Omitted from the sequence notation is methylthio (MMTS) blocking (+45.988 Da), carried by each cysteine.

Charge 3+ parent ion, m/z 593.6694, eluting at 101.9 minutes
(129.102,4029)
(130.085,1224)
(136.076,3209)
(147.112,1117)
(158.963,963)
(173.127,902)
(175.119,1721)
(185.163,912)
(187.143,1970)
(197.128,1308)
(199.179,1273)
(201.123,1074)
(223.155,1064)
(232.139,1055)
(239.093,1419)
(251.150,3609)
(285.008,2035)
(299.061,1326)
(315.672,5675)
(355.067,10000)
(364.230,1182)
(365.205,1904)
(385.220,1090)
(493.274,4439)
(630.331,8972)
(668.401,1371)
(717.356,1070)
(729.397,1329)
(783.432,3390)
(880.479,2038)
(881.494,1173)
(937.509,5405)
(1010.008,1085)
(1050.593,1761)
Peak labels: [(147.112, "y1"), (385.220, "y3"), (668.401, "y6"), (783.432, "y7"), (880.479, "y8"), (937.509, "y9"), (1050.593, "y10"), (251.150, "b2"), (364.230, "b3"), (493.274, "b4"), (630.331, "b5"), (315.672, "b5^2+"), (729.397, "b6"), (365.205, "b6^2+"), (129.102, "y1-18"), (130.085, "y1-17"), (881.494, "b8-18"), (223.155, "a2")]
Best candidate: HLIEHVLGPN(+0.98)GLLHTK (98%)
Chemical formula: C81H131N23O22
Calculated mass: 1777.9839 Da
Backbone bonds with an ion: 11 of 15
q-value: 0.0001
Source protein: Metal resistance protein YCF1 (YCF1, P39109)
Location: 790-805
Neutral mass: 1777.986 Da
Order not shown by the fragments: H1-L2, G11-L13, H14-T15

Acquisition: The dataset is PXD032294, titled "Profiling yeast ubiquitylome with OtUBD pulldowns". Sample: Saccharomyces cerevisiae. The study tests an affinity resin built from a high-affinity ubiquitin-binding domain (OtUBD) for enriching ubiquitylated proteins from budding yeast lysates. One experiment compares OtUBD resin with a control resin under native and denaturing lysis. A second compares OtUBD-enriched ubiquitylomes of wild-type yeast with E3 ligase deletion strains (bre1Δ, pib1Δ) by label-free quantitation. The sample: material: whole cell lysate, affinity pulldown eluate; medium: YPD; time: mid-exponential phase. The digestion used trypsin. Run on Q Exactive.